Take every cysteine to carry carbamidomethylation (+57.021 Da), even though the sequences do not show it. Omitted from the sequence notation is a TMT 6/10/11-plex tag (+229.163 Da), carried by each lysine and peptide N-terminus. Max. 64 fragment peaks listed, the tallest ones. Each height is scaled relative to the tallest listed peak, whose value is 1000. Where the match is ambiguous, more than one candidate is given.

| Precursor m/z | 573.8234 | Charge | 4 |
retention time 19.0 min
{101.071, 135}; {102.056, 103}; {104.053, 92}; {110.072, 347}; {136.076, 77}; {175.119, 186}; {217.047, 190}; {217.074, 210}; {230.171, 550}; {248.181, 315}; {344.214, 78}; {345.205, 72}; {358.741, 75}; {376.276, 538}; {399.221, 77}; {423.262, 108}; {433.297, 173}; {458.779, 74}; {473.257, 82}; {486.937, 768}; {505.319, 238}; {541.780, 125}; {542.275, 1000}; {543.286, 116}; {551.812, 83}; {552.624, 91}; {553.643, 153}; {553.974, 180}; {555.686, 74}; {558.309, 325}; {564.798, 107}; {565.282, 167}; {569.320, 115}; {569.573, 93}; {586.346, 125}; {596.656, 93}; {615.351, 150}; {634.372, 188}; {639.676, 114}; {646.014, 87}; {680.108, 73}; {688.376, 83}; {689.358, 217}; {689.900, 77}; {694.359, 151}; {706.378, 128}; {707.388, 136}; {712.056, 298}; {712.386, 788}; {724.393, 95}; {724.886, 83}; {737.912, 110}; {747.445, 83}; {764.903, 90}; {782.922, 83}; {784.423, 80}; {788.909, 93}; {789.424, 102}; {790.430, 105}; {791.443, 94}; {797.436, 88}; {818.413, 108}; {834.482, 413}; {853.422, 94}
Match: KEEASSRPDSLEEK
Probability correct: 0.99
Formula: C89[13C]12H169N22[15N]3O34
Monoisotopic mass: 2291.2577 Da
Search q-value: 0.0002
From protein: Structure-specific endonuclease subunit SLX4 (Slx4, F1LU18)
Residues: 212-225
Protein's organism: Rattus norvegicus
Precursor neutral mass: 2291.264 Da
Peak labels:
ion	m/z
imm. E	102.056
intact tag	230.171
b2^2	358.741
y1	376.276
b3^2	423.262
b4^2	458.779
b9^3	486.937
y2	505.319
b11^3	553.643
b11^3 iso1	553.974
p-18^4	569.320
p-17^4	569.573
b12^3	596.656
b7-17^2	615.351
y3	634.372
b13^3	639.676
y11^2	724.393
y4	747.445
b10-17^2	764.903
y12^2	788.909
y5	834.482
y13^2	853.422

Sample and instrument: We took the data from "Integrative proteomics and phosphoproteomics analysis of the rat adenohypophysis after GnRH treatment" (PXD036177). Sample species: Rattus norvegicus. Recorded for this sample: material: adenohypophysis; multiplexed conditions: negative control and GnRH (gonadorelin) treated. The digestion used trypsin. Spectra from Q Exactive HF, fragmentation method HCD.